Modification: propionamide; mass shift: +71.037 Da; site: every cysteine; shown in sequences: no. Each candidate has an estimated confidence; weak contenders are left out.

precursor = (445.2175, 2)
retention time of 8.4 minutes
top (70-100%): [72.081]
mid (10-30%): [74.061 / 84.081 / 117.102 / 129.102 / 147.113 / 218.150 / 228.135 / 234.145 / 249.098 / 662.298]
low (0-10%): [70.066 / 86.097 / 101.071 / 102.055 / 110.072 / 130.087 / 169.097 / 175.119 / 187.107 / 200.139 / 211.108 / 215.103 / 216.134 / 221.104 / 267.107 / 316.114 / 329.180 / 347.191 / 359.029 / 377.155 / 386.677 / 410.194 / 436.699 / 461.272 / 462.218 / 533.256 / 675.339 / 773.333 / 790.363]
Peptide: VQEADEAK, very strong, 99%
Modifications: none
Formula: C36H60N10O16
Share of listed intensity explained: 66%
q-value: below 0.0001
Protein: Valine--tRNA ligase (VARS1, E1BLV6)
Location: 1236-1243
Explained peaks:
* 72.081 = imm(V)
* 84.081 = imm(K-NH3)
* 101.071 = imm(Q)
* 102.055 = imm(E)
* 129.102 = y1-H2O
* 130.087 = y1-NH3
* 147.113 = y1
* 200.139 = a2
* 211.108 = b2-NH3
* 218.150 = y2
* 228.135 = b2
* 316.114 = internal-EAD
* 329.180 = a3
* 347.191 = y3
* 386.677 = y7-H2O^2
* 436.699 = parent-NH3^2
* 462.218 = y4
* 533.256 = y5
* 662.298 = y6
* 773.333 = y7-NH3
* 790.363 = y7

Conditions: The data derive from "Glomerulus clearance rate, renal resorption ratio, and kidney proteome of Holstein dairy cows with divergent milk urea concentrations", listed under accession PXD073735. Organism of origin: Bos taurus. Conditions of this sample: strain: German Holstein; material: kidney cortex and medulla; medium: total mixed ration, 15% crude protein. Protein cleavage by trypsin. These spectra were measured on Q Exactive HF.